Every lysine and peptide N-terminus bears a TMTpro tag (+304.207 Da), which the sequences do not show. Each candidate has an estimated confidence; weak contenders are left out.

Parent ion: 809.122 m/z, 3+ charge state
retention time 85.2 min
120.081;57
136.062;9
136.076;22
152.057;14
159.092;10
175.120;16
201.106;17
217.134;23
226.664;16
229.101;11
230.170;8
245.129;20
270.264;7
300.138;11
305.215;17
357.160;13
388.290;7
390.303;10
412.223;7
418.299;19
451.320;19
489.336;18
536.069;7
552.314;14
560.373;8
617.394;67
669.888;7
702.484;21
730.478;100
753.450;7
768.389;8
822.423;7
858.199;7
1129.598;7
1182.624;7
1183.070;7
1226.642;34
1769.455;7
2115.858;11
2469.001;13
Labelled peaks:
175.12 → y_1
552.31 → y_4
768.39 → y_6
1129.60 → y_9
1226.64 → y_10
418.30 → b_1
489.34 → b_2
560.37 → b_3
617.39 → b_4
730.48 → b_5
390.30 → a_1
702.48 → a_5
201.11 → internal PM-28
217.13 → internal PF-28
229.10 → internal PM
245.13 → internal PF
300.14 → internal PMA
357.16 → internal PMAG
120.08 → F immonium
136.08 → Y immonium
305.22 → cleaved tag
Proposed peptides:
#1 IAAGLPMAGIPFLTTDLTYR, 0.99
Formula: C106[13C]7H182N24[15N]2O30S
Intensity explained: 74%
Bonds covered: 10 of 19
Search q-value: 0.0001
Protein's organism: Homo sapiens
Observed mass: 2424.344 Da

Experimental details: Sampled organism(s): Homo sapiens. Recorded for this sample: strain: LNCaP; material: nuclear lysate. The digest was prepared with trypsin. Instrument and fragmentation method: Orbitrap Exploris 480, HCD.